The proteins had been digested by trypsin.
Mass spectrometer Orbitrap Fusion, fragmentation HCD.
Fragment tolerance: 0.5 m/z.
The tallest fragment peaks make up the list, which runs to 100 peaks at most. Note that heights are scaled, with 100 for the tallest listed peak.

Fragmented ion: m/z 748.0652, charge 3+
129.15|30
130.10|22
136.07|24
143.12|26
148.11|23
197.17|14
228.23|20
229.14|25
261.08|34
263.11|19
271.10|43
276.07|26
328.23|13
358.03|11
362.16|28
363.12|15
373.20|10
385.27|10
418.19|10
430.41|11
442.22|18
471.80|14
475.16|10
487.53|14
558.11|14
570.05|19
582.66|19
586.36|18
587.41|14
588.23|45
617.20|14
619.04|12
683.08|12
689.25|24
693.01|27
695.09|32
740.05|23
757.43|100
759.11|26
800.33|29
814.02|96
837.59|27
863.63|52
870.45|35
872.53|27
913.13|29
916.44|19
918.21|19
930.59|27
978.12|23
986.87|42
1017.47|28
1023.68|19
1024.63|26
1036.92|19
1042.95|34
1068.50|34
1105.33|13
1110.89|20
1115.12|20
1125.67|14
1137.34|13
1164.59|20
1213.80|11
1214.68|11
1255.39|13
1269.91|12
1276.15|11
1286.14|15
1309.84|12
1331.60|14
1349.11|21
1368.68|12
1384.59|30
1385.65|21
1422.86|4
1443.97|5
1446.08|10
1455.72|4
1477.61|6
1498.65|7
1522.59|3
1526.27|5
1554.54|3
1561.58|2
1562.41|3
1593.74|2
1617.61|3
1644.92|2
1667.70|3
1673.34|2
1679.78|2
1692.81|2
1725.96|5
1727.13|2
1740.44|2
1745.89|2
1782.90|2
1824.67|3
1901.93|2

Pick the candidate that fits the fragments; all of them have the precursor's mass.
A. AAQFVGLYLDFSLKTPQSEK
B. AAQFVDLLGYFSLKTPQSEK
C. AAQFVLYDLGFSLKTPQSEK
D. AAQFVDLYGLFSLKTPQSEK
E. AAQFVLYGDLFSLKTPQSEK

The answer is B, AAQFVDLLGYFSLKTPQSEK. How many b and y ions does each candidate match? 16 for A, 18 for B, 16 for C, 16 for D and 16 for E.

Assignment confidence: 99%
Ions assigned: 863.63 y(15)++, 588.23 y(5)+, 271.10 b(3)+, 986.87 y(17)++, 1384.59 y(12)+, 800.33 y(7)-NH3+, 913.13 y(16)++, 1017.47 y(9)+, 930.59 y(8)+, 693.01 y(12)++, 143.12 b(2)+, 276.07 y(2)+, 136.07 imm Y, 689.25 y(6)+, 1385.65 y(12)+ iso1, 1164.59 y(10)+, 582.66 y(10)++, 363.12 y(3)+, 418.19 b(4)+, 1725.96 y(15)+, 1593.74 y(14)-NH3+, 1727.13 y(15)+ iso1